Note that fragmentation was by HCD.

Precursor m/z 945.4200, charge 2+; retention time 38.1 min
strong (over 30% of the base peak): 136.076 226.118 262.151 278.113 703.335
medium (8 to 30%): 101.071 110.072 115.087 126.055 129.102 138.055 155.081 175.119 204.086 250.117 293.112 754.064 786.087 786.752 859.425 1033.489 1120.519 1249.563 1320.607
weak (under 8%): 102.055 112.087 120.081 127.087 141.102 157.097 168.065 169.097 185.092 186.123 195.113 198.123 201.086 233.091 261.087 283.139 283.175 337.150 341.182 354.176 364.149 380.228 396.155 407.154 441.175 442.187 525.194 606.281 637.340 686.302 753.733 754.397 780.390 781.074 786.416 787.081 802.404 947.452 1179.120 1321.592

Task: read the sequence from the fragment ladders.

Since the precursor at m/z 945.4200 has charge 2+, its neutral mass is 1888.825 Da.

With water plus a proton (19.018) as the starting point, the y ladder from the C-terminus reads:
y1 175.119: +156.101 = R
y2 262.151: +87.032 = S
y? 606.281: +344.130 = a gap, not read here
y? 703.335: +97.054 = P
y? 802.404: +99.069 = V
y? 859.425: +57.021 = G
y? 1033.489: +174.064 = possibly S + S
y? 1120.519: +87.030 = S
y? 1249.563: +129.044 = E
y? 1320.607: +71.044 = A
Intact peptide (MH+) less the final y ion: 569.23 = a gap, not read here

Reading the b ions from the N-terminus, with a proton (1.007) as the start:
b2 278.113: +277.106 = perhaps N + Y (order unknown)
b3 441.175: +163.062 = Y

Joining the ladders at b 441.175 and y 1320.607: 129.06 = E

What the steps support is (277.106 Da)YEAES(174.064 Da)GVP(344.130 Da)SR; they leave the rest open.

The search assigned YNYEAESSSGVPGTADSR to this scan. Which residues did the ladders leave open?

The gap of 277.106 is YN, calculated 277.106.
The gap of 174.064 is SS, calculated 174.064.
The gap of 344.130 is GTAD, calculated 344.133.
Its calculated mass is 1888.808 Da, and the precursor gives 1888.825.

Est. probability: 90%
Fragment assignments: 102.055 imm E | 112.087 imm R-NH3 | 127.087 int(PG-CO) | 129.102 int(GV-CO) | 136.076 imm Y | 155.081 int(PG) | 157.097 int(GV) | 175.119 y1 | 201.086 int(EA) | 250.117 a2 | 261.087 b2-NH3 | 262.151 y2 | 278.113 b2 | 293.112 int(YE) | 341.182 int(SGVP) | 364.149 int(YEA) | 407.154 int(NYE) | 441.175 b3 | 606.281 y6 | 686.302 y7-NH3 | 703.335 y7 | 802.404 y8 | 859.425 y9 | 1033.489 y11 | 1120.519 y12 | 1249.563 y13 | 1320.607 y14